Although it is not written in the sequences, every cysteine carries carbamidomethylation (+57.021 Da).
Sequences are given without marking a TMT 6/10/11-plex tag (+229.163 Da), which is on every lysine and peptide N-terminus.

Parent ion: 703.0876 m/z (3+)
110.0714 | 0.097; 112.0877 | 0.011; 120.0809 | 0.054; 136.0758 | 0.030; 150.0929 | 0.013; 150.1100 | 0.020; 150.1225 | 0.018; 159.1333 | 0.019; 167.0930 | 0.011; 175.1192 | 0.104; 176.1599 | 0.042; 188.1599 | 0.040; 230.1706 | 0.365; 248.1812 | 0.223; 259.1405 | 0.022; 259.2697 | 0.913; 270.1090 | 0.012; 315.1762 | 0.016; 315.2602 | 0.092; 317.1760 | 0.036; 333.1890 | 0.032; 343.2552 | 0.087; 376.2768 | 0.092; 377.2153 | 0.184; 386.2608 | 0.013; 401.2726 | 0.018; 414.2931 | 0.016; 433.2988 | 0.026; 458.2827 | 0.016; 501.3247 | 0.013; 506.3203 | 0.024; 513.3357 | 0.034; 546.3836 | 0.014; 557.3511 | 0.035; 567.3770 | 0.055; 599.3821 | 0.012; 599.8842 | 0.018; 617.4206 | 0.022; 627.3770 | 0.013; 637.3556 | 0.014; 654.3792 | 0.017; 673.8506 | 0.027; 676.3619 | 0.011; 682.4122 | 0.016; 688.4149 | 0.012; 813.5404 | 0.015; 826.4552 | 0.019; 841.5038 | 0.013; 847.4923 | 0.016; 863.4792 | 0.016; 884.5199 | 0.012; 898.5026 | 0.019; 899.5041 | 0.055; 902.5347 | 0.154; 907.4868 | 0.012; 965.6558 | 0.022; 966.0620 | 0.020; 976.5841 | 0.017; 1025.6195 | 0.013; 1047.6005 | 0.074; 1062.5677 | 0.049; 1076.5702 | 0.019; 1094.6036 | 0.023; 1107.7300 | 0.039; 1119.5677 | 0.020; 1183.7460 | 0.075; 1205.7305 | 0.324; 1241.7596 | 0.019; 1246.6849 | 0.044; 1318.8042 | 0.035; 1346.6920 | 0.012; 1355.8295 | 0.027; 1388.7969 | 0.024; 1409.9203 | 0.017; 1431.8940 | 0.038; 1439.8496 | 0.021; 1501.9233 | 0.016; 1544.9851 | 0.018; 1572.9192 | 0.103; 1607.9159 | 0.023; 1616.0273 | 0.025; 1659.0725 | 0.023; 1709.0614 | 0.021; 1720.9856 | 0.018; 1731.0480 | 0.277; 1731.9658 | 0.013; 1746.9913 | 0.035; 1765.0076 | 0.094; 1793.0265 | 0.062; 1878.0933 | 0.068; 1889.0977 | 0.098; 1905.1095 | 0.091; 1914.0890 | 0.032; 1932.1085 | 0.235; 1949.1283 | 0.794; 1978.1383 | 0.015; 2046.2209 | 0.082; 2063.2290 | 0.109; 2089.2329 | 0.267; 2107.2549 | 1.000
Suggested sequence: IASLKPDLIIADTTR and a sodium ion in place of a proton (+21.982 Da), position not fixed by the fragments
Probability: 0.90
Protein match: Putative ABC transporter substrate-binding lipoprotein YhfQ (yhfQ, C0SP94)
Residues: 108-122
Species: Bacillus subtilis
What each peak is: 112.09 [immonium R-NH3], 175.12 [y1], 230.17 [tag ion], 259.14 [y2-NH3], 315.26 [a1], 343.26 [b1], 377.22 [y3], 414.29 [b2], 501.32 [b3], 676.36 [y6], 847.49 [y13 2+], 884.52 [y8-H2O], 902.53 [y8], 1119.57 [y10-NH3], 1205.73 [b7], 1318.80 [b8], 1431.89 [b9], 1544.99 [b10], 1616.03 [b11], 1731.05 [b12], 1746.99 [y14-H2O], 1765.01 [y14], 2107.25 [p]

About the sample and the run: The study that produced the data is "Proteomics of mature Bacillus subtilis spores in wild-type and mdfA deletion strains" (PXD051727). Species of origin: Bacillus subtilis PY79. Experimental condition: strain: PY79; material: mature spores; extract: high pH reversed-phase peptide fraction; fraction: 7. The digestion used trypsin. Mass spectrometer: Orbitrap Fusion.